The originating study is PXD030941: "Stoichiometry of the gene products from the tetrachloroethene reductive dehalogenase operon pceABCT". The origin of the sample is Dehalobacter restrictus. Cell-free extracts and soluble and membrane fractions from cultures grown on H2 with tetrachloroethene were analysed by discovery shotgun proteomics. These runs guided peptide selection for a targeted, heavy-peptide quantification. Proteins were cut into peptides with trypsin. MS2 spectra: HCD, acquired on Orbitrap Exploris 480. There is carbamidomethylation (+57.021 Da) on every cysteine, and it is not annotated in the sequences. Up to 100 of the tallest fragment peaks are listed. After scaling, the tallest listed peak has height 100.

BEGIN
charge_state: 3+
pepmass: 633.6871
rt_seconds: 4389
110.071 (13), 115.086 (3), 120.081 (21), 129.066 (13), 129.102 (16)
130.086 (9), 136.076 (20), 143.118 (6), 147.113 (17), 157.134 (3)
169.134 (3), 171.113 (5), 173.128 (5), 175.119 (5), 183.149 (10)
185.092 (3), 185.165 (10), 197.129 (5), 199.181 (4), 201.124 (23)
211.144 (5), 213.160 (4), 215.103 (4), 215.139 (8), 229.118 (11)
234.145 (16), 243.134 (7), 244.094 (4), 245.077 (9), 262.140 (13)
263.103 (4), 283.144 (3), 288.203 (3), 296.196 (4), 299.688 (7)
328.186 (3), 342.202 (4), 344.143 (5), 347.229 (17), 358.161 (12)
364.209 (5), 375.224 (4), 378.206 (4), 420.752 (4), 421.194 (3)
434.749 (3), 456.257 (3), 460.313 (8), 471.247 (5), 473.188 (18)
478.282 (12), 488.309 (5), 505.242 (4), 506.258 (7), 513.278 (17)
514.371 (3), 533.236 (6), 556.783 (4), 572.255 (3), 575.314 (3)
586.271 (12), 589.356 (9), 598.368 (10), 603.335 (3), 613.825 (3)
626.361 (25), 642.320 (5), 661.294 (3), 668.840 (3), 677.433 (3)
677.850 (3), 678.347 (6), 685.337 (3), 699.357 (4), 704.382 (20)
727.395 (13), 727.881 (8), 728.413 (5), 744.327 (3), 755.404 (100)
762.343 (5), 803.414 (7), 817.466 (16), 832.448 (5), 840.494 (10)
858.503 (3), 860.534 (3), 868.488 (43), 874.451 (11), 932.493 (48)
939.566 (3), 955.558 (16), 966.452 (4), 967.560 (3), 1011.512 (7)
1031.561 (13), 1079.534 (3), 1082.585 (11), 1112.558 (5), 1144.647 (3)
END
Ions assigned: 147.113 (y1+); 234.145 (y2+); 347.229 (y3+); 460.313 (y4+); 589.356 (y5+); 704.382 (y6+); 817.466 (y7+); 932.493 (y8+); 1031.561 (y9+); 1144.647 (y10+); 456.257 (b4+); 513.278 (b5+); 626.361 (b6+); 755.404 (b7+); 378.206 (b7++); 868.488 (b8+); 434.749 (b8++); 967.560 (b9+); 1082.585 (b10+); 129.102 (y1-H2O+); 130.086 (y1-NH3+); 598.368 (a6+); 840.494 (a8+); 939.566 (a9+); 143.118 (LG-CO internal); 171.113 (LG internal); 173.128 (LS-CO internal); 185.165 (LV-CO internal); 201.124 (LS internal); 213.160 (LV internal); 215.103 (VD internal); 215.139 (EL-CO internal); 229.118 (DL internal); 243.134 (EL internal); 245.077 (DE internal); 328.186 (LVD internal); 342.202 (ELV internal); 344.143 (DLD internal); 358.161 (LDE internal); 471.247 (LDEI internal); 473.188 (DLDE internal)
Rank 1: GRELGIELVDLDEILSK
Probability: 99%
Not ruled out: -
PTMs: none
Elemental formula: C83H143N21O29
Monoisotopic mass: 1898.0361 Da
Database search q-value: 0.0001
Organism: Dehalobacter restrictus
Observed mass: 1898.039 Da
Residues whose order the peaks leave open: G1-L4